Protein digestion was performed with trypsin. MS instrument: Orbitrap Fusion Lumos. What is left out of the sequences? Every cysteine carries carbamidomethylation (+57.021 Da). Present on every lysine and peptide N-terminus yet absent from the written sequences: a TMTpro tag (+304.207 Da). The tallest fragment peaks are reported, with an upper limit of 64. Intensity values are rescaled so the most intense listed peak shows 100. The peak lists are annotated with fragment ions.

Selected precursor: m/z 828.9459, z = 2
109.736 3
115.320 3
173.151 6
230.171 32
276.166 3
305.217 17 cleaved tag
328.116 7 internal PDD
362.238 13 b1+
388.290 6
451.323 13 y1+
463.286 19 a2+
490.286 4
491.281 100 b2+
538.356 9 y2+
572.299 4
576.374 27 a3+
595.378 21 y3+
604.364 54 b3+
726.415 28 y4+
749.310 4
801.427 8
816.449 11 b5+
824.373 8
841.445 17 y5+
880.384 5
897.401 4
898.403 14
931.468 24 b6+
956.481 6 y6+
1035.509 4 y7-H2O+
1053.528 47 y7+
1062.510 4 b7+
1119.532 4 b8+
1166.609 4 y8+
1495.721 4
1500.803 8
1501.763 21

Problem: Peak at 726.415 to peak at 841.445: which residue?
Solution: Delta = 115.030; match: aspartate (D) (residue mass 115.027).

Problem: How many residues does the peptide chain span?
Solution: Number of residues: 10.

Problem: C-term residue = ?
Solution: The residue is lysine (K).

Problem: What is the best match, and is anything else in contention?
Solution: GEIPDDMGSK, probability 99%